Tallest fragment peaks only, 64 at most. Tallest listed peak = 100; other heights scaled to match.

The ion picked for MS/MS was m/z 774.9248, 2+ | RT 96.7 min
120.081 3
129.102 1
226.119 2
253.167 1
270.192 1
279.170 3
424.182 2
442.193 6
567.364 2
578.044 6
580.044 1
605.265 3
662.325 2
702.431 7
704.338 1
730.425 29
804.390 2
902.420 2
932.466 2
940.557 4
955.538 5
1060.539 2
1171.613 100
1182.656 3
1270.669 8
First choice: LRPLSYPQTDVFL
Confidence in the match: 99%
Calculated monoisotopic mass: 1547.8348 Da
Precursor mass error: +0.2 ppm
Share of listed intensity explained: 85%
Bonds covered: 6 of 12
Fragment assignments:
b10+	1171.613
b6+	730.425
b11+	1270.669
a6+	702.431
int. PQTD	442.193
b8+	955.538
immonium F	120.081
y2+	279.170
b5+	567.364
int. PQ	226.119
b2-NH3+	253.167
b2+	270.192

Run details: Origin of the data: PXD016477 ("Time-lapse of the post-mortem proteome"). Species sampled: Mus musculus. Experimental condition: strain: CBB6F1; material: mandible (dentary); genotype: wild type; treatment: post-mortem at 21 °C; time: 24 h post-mortem. Cleavage enzyme: trypsin. Data were collected on Q Exactive.